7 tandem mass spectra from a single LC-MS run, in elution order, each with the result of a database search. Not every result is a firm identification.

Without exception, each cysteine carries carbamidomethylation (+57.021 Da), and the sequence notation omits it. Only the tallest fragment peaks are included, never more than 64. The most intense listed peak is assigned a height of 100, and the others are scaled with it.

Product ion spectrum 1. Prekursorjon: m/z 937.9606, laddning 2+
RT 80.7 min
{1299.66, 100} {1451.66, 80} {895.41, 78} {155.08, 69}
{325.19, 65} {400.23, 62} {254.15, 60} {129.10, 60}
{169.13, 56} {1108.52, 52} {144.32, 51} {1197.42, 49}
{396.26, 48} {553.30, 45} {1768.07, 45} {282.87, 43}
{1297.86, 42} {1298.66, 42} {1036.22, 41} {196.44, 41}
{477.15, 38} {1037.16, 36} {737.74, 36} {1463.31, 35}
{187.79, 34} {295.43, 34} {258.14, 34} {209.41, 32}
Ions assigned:
m/z 895.41: y7
m/z 1108.52: y9
m/z 1451.66: y12
m/z 155.08: b2
m/z 254.15: b3
m/z 325.19: b4
m/z 553.30: b6
m/z 129.10: y1-H2O
m/z 258.14: y2-NH3
Top hit: GPVAVEDVNVTFEDQQK (strong)

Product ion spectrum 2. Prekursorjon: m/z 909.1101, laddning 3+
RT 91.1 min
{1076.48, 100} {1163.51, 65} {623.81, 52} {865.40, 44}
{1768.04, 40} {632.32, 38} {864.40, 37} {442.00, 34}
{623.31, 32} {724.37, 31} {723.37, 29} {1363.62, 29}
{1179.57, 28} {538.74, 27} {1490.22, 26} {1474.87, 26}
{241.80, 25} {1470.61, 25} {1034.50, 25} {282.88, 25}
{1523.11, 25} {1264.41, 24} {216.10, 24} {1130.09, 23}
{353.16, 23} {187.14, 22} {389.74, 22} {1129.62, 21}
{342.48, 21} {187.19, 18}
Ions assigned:
m/z 864.40: y9
m/z 1076.48: y11
m/z 538.74: y11++
m/z 1163.51: y12
m/z 1363.62: y14
m/z 216.10: b2
m/z 353.16: b3
m/z 632.32: b12++
m/z 623.31: b12-H2O++
m/z 623.81: b12-NH3++
m/z 723.37: b14-H2O++
Top hit: TNHIGHAGFLNTVTVSPDGSLCASGGR (strong)

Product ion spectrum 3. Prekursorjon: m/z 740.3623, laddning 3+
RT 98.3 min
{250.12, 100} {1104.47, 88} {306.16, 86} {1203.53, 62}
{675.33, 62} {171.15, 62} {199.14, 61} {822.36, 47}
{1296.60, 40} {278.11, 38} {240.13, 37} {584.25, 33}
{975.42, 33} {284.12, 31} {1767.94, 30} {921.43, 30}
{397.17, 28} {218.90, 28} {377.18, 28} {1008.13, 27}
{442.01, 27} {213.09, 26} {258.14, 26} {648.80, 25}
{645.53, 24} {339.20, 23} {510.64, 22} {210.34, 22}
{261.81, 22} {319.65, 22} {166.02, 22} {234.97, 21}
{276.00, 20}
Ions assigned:
m/z 675.33: y6
m/z 822.36: y7
m/z 921.43: y8
m/z 1296.60: y11
m/z 648.80: y11++
m/z 199.14: b2
m/z 258.14: y2-H2O
m/z 171.15: a2
m/z 284.12: internal-PDA
m/z 397.17: internal-PSPD
Top hit: VVVSAPSPDAPMFVM(ox)GVNEEK (strong)

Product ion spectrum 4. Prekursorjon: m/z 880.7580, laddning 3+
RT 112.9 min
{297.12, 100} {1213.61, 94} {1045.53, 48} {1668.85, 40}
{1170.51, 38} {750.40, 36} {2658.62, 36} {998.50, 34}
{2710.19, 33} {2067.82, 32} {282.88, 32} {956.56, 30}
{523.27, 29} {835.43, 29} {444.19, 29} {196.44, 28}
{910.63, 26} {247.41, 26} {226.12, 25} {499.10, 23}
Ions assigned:
m/z 750.40: y6
m/z 1668.85: y15
m/z 998.50: y18++
m/z 297.12: b3
m/z 444.19: b4
Top hit: (pyro)-QGQFSNPETPGYVGFANLPNQVHR (weak)

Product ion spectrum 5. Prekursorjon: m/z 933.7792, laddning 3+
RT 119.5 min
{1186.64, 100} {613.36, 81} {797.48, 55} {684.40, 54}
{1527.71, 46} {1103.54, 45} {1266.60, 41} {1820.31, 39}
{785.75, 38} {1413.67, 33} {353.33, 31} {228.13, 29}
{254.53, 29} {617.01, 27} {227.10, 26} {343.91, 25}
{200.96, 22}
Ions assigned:
m/z 613.36: y5
m/z 684.40: y6
m/z 797.48: y7
m/z 1186.64: y10
m/z 227.10: internal-PE
Top hit: EGISQTDTTNTFCGTPEYLAPEVLR (weak)

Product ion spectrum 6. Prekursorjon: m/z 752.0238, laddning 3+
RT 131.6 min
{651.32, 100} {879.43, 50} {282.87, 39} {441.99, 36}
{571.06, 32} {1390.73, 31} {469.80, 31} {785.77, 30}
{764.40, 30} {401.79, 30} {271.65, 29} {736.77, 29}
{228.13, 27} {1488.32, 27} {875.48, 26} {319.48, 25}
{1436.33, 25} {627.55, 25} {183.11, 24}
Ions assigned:
m/z 651.32: y6
m/z 764.40: y7
m/z 879.43: y8
m/z 228.13: internal-LGG
Top hit: ATPDGTESGDFLALDLGGTNFR (weak)

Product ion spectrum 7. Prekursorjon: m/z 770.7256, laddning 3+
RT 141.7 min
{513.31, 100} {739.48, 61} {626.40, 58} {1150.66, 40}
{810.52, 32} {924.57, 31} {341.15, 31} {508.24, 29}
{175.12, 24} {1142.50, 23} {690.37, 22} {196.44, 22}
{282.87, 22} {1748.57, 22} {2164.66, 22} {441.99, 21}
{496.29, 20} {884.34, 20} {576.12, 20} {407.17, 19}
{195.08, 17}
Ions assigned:
m/z 175.12: y1
m/z 513.31: y5
m/z 626.40: y6
m/z 739.48: y7
m/z 810.52: y8
m/z 924.57: y9
m/z 1150.66: y11
m/z 496.29: y5-NH3
m/z 1142.50: b10-H2O
m/z 341.15: internal-PEN
Top hit: QLETALEEMDPENALLPAGLR (strong)

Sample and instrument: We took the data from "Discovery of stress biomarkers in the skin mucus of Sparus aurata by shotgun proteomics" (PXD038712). This sample is of Sparus aurata origin. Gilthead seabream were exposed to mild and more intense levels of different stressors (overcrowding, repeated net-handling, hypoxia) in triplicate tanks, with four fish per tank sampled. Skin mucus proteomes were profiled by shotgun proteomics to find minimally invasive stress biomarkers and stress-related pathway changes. Experimental condition: material: skin mucus; treatment: hypoxia. The protein sample was treated with trypsin for digestion. Spectrometer: Q Exactive.